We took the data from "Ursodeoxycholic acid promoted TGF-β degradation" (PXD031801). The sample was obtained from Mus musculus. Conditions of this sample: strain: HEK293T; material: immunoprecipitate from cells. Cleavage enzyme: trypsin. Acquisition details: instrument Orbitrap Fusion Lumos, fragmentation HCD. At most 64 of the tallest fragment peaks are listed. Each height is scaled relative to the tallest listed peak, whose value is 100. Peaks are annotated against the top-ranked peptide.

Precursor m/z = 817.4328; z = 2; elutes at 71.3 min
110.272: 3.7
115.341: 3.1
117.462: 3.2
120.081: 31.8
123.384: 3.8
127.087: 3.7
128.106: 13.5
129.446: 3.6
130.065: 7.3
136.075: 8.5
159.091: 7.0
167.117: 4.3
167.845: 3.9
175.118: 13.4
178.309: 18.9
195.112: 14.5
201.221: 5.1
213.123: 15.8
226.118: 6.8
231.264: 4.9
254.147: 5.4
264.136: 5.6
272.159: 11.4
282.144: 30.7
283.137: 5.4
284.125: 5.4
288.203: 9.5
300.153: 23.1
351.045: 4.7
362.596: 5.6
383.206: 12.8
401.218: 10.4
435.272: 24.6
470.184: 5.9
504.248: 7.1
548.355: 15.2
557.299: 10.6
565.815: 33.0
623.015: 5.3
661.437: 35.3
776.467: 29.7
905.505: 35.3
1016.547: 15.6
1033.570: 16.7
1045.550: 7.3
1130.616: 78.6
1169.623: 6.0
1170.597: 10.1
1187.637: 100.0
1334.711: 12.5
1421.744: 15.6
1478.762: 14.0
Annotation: 120.081 [imm. F], 128.106 [a1], 175.118 [y1], 195.112 [b2-H2O], 213.123 [b2], 226.118 [int PQ], 272.159 [a3], 282.144 [b3-H2O], 283.137 [int GPQ], 288.203 [y2], 300.153 [b3], 435.272 [y3], 470.184 [int PQED], 504.248 [b5], 548.355 [y4], 557.299 [y9-NH3++], 565.815 [y9++], 661.437 [y5], 776.467 [y6], 905.505 [y7], 1016.547 [y8-NH3], 1033.570 [y8], 1130.616 [y9], 1169.623 [y10-H2O], 1170.597 [y10-NH3], 1187.637 [y10], 1334.711 [y11], 1421.744 [y12], 1478.762 [y13]
Best match: (ac)-IGSFGPQEDLLFLR [fairly high]
Elemental formula: C76H116N18O22
Calculated monoisotopic mass: 1632.8512 Da
Error: -0.1 ppm
Explained intensity: 82%
From protein: Acetyl-CoA carboxylase 1 (Acaca, Q5SWU9)
Protein positions: 1687-1700
Precursor neutral mass: 1632.851 Da